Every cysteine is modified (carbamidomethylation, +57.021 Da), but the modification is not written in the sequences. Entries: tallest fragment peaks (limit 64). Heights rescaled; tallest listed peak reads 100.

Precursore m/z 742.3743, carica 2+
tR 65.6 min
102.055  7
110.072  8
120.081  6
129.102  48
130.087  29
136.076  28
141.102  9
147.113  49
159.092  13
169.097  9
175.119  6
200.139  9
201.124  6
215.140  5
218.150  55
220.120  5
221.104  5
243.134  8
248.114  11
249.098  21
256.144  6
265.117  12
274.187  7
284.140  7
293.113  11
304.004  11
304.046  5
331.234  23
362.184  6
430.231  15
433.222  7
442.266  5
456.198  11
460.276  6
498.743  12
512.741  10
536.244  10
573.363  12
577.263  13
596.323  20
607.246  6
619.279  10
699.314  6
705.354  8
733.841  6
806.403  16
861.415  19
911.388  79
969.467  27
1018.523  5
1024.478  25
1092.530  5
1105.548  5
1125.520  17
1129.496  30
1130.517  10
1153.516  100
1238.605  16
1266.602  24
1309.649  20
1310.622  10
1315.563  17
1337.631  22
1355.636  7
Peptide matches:
* YESRYPDIELAK | confident
PTMs: none
Formula: C67H102N16O22
Monoisotopic mass: 1482.7355 Da
Share of listed intensity explained: 66%
Cleavages seen: 8 of 11
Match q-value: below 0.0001
Protein: Response regulator receiver domain protein (HCBAA847_1799, A0AAI8MPE8)
Order not fixed by the main ion series: Y1-E2, S3-R4, P6-D7
Explained peaks: y1 = 147.113, y2 = 218.150, y3 = 331.234, y4 = 460.276, y5 = 573.363, y10++ = 596.323, b2 = 293.113, b4 = 536.244, b5 = 699.314, b7 = 911.388, b7++ = 456.198, b8 = 1024.478, b8++ = 512.741, b9 = 1153.516, b9++ = 577.263, b10 = 1266.602, b11 = 1337.631, y1-H2O = 129.102, y1-NH3 = 130.087, y2-H2O = 200.139, y2-NH3 = 201.124, y4-H2O = 442.266, a2 = 265.117, a9 = 1125.520, a10 = 1238.605, a11 = 1309.649, internal IE-CO = 215.140, internal IE = 243.134, E immonium = 102.055, Y immonium = 136.076

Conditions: Sample origin: Helicobacter cinaedi CCUG 18818 = ATCC BAA-847. Conditions of this sample: strain: ATCC BAA-847. The digest was prepared with trypsin. Acquisition was done on Q Exactive HF.